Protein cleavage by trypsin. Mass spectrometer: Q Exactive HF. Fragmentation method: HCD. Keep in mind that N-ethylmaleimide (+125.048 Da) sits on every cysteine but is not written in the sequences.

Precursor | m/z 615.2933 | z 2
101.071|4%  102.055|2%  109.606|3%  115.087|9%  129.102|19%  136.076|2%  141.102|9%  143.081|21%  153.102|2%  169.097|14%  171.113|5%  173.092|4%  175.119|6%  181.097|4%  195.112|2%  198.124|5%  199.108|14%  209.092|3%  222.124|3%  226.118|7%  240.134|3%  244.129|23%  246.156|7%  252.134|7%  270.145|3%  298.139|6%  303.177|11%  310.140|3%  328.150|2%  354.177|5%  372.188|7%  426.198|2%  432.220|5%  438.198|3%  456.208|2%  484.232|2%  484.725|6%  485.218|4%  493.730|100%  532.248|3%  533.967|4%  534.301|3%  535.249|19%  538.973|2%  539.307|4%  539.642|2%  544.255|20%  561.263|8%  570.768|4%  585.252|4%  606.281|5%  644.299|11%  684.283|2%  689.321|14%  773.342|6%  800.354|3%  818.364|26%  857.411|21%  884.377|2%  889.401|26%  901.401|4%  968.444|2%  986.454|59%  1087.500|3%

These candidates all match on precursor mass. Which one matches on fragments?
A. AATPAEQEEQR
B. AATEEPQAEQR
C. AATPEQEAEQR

A

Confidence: high, 99%
Peak labels: 101.071 immonium Q, 102.055 immonium E, 115.087 a2, 141.102 PA-CO internal, 143.081 b2, 169.097 PA internal, 171.113 TP-CO internal, 173.092 AT internal, 175.119 y1, 181.097 TP-H2O internal, 199.108 TP internal, 226.118 b3-H2O, 244.129 b3, 252.134 ATP-H2O internal, 270.145 ATP internal, 298.139 PAE internal, 303.177 y2, 426.198 PAEQ internal, 432.220 y3, 484.725 y8-H2O²⁺, 485.218 y8-NH3²⁺, 493.730 y8²⁺, 535.249 y9-H2O²⁺, 544.255 y9²⁺, 561.263 y4, 570.768 y10-H2O²⁺, 606.281 prec-H2O²⁺, 684.283 PAEQEE internal, 689.321 y5, 800.354 y6-H2O, 818.364 y6, 889.401 y7, 968.444 y8-H2O, 986.454 y8, 1087.500 y9